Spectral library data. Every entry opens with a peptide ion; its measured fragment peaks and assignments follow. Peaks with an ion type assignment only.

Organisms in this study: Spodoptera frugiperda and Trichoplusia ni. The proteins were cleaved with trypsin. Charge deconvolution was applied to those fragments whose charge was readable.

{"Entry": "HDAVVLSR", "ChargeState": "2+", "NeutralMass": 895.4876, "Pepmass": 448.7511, "mz_values": [896.496, 759.438, 741.425, 644.410, 635.354, 626.396, 573.373, 522.268, 474.304, 457.279, 423.200, 395.205, 385.209, 375.234, 358.210, 324.131, 306.120, 286.140, 270.182, 262.152, 253.093, 245.124, 235.083, 225.099, 175.119, 158.093], "intensity_values": [60.2, 100.0, 6.0, 69.5, 1.8, 1.7, 15.9, 3.0, 14.6, 1.7, 7.4, 3.6, 3.4, 3.9, 4.2, 8.2, 6.8, 5.4, 2.3, 2.9, 38.9, 4.5, 3.0, 1.8, 8.9, 1.9], "label": ["precursor", "y(7)", "y(7)-H2O", "y(6)", "b(6)", "y(6)-H2O", "y(5)", "b(5)", "y(4)", "y(4)-NH3", "b(4)", "a(4)", "internal DAVV", "y(3)", "y(3)-NH3", "b(3)", "b(3)-H2O", "internal DAV", "internal AVV", "y(2)", "b(2)", "y(2)-NH3", "b(2)-H2O", "a(2)", "y(1)", "y(1)-NH3"]}
Reliability: confident

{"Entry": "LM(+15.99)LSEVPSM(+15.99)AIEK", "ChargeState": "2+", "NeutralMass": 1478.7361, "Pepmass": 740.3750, "mz_values": [1219.629, 1155.628, 1106.539, 1042.542, 1019.513, 890.470, 826.470, 791.399, 731.365, 727.400, 645.293, 516.251, 477.206, 403.165, 374.211, 332.127, 261.127, 258.144, 243.134, 233.132, 197.128, 147.113, 129.103], "intensity_values": [55.6, 40.5, 45.8, 25.3, 14.5, 17.2, 10.8, 100.0, 4.2, 64.4, 5.4, 12.3, 3.5, 15.3, 16.0, 4.5, 64.6, 3.6, 2.7, 6.0, 5.5, 3.2, 3.4], "label": ["y(11)", "y(11)-CH4SO", "y(10)", "y(10)-CH4SO", "y(9)", "y(8)", "y(8)-CH4SO", "y(7)", "precursor-H2O²⁺", "y(7)-CH4SO", "internal PSM(+15.99)AIE", "internal PSM(+15.99)AI", "internal M(+15.99)LSE", "internal PSM(+15.99)A", "b(3)", "internal PSM(+15.99)", "b(2)", "y(2)-H2O", "internal IE", "a(2)", "b(2)-CH4SO", "y(1)", "y(1)-H2O"]}
Reliability: confident

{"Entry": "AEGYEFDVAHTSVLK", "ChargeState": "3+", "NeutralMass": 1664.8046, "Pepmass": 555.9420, "mz_values": [1245.628, 1116.604, 969.538, 854.510, 755.447, 733.370, 684.408, 623.323, 547.344, 350.133, 260.198, 221.092, 201.088, 193.097, 173.092, 147.113, 136.075, 129.102], "intensity_values": [9.3, 61.6, 40.9, 25.4, 37.3, 10.2, 36.0, 10.8, 12.5, 14.8, 13.8, 49.1, 52.9, 57.9, 100.0, 28.8, 48.3, 12.7], "label": ["y(11)", "y(10)", "y(9)", "y(8)", "y(7)", "y(13)²⁺", "y(6)", "y(11)²⁺", "y(5)", "internal EGY", "y(2)", "internal GY", "b(2)", "internal GY-CO", "a(2)", "y(1)", "Imm-Y", "y(1)-H2O"]}
Reliability: confident

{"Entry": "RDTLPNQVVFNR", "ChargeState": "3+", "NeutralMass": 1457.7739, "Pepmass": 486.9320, "mz_values": [825.423, 808.399, 797.427, 762.428, 745.401, 697.364, 634.368, 535.299, 436.230, 413.216, 373.183, 349.185, 340.165, 289.162, 272.138, 212.103, 175.119, 120.081], "intensity_values": [37.8, 4.6, 4.4, 5.0, 3.5, 21.6, 35.1, 100.0, 29.8, 3.7, 4.7, 4.3, 9.1, 2.6, 3.4, 12.6, 10.4, 2.4], "label": ["b(7)", "b(7)-NH3", "a(7)", "y(6)", "y(6)-NH3", "b(6)", "y(5)", "y(4)", "y(3)", "b(7)²⁺", "b(3)", "b(6)²⁺", "internal PNQ", "y(2)", "b(2)", "internal PN", "y(1)", "Imm-F"]}
Reliability: confident